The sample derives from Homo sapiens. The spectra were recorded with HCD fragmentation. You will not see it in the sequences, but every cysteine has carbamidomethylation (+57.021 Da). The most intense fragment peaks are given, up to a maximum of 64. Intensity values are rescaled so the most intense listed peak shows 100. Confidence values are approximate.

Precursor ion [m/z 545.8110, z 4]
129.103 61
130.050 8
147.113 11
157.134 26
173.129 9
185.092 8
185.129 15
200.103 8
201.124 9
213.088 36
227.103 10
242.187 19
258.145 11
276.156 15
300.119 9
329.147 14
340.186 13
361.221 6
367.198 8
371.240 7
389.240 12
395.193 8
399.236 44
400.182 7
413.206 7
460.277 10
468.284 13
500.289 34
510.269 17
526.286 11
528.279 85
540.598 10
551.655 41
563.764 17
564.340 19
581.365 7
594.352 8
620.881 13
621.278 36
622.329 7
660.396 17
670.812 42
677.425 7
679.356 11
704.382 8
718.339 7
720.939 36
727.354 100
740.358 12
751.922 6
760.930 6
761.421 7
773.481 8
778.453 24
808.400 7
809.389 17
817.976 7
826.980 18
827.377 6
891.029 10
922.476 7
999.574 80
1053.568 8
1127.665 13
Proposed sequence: KAAGAEPDSILKPELLSAIEK
Match confidence: secure
Mass error: +2.2 ppm
From protein: UBX domain-containing protein 6 (UBXN6, Q9BZV1)
Organism: Homo sapiens
Precursor neutral mass: 2179.215 Da
Order taken from the database: K1-A5, P13-E14, L16-S17
Peak identities: 147.113 = y(1); 276.156 = y(2); 389.240 = y(3); 460.277 = y(4); 660.396 = y(6); 773.481 = y(7); 999.574 = y(9); 500.289 = y(9)++; 1127.665 = y(10); 564.340 = y(10)++; 620.881 = y(11)++; 677.425 = y(12)++; 720.939 = y(13)++; 778.453 = y(14)++; 826.980 = y(15)++; 551.655 = y(15)+++; 399.236 = b(5); 528.279 = b(6); 740.358 = b(8); 1053.568 = b(11); 704.382 = b(14)++; 760.930 = b(15)++; 129.103 = y(1)-H2O; 258.145 = y(2)-H2O; 817.976 = y(15)-H2O++; 510.269 = b(6)-H2O; 809.389 = b(9)-H2O; 922.476 = b(10)-H2O; 751.922 = b(15)-H2O++; 371.240 = a(5); 157.134 = internal AI-CO; 173.129 = internal SI-CO; 185.092 = internal PD-CO; 185.129 = internal AI; 200.103 = internal AAG; 201.124 = internal SI; 213.088 = internal PD; 227.103 = internal EP; 242.187 = internal LK; 300.119 = internal PDS; 329.147 = internal AGAE; 340.186 = internal PEL; 413.206 = internal PDSI; 468.284 = internal LKPE; 526.286 = internal PDSIL